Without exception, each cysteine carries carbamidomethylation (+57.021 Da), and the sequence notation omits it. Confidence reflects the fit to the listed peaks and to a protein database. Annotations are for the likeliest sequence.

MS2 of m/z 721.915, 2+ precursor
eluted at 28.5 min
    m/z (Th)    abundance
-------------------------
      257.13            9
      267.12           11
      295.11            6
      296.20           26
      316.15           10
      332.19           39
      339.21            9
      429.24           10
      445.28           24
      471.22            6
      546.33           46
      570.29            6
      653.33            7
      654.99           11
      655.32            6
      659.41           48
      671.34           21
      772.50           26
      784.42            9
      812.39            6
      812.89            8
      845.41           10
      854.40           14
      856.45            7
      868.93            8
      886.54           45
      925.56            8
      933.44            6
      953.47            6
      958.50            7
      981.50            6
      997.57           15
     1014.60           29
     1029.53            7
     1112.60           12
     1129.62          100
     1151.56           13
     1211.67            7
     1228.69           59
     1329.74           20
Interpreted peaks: 296.20 = b3-H2O; 316.15 = internal TVD; 332.19 = y3; 429.24 = b4; 445.28 = y4; 471.22 = internal DQNL; 546.33 = y5; 653.33 = b6-H2O; 659.41 = y6; 671.34 = b6; 784.42 = b7; 886.54 = y8; 997.57 = y9-NH3; 1014.60 = y9; 1112.60 = y10-NH3; 1129.62 = y10; 1211.67 = y11-NH3; 1228.69 = y11; 1329.74 = y12
Sequences that fit:
1) ITVDQNLLTLGQK: firm, 99%
PTMs: none | Matched intensity: 74% | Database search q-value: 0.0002 | Species: Myxococcus xanthus | Measured neutral mass: 1441.815 Da | Specificity: one end was not made by the enzyme | Residues whose order the peaks leave open: G11-K13

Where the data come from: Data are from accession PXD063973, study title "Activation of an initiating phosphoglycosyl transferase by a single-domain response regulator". Species of origin: Myxococcus xanthus DK 1622. Recorded for this sample: strain: DK1622 background; material: cells. The proteins underwent trypsin digestion. The instrument was Orbitrap Exploris 480, and the fragmentation method was HCD.